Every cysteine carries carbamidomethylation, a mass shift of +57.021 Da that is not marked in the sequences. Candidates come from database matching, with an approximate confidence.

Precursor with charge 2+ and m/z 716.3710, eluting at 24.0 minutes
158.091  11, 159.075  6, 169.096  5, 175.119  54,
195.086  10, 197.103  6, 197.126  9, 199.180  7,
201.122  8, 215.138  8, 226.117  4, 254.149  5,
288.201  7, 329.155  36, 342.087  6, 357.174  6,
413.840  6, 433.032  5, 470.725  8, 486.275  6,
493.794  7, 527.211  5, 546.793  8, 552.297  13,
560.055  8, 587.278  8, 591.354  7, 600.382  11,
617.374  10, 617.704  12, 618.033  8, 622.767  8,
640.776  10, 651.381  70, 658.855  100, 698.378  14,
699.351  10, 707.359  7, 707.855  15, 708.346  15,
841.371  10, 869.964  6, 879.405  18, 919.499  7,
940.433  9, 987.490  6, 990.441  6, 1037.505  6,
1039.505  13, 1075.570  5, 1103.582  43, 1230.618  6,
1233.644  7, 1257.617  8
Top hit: N[Deamidated]GRPSGAAEVVFAR (99%)
Modifications: deamidation on N1
Elemental formula: C61H98N20O20
Precursor error: +0.6 ppm
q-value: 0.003
Neutral mass: 1430.727 Da
Annotation: 175.119 y1; 591.354 y5; 919.499 y9; 1103.582 y11; 552.297 y11^2; 658.855 y13^2; 329.155 b3; 841.371 b9; 940.433 b10; 470.725 b10^2; 1039.505 b11; 1257.617 b13; 158.091 y1-NH3; 707.359 parent-H2O^2; 707.855 parent-NH3^2

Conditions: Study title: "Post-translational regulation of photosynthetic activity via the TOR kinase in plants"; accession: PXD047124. Species of origin: Nicotiana benthamiana. Sample details: material: leaf; treatment: AZD-8055 (TOR inhibitor); dose: 10 µM. Protein digestion was performed with trypsin. Acquisition: HCD on Q Exactive.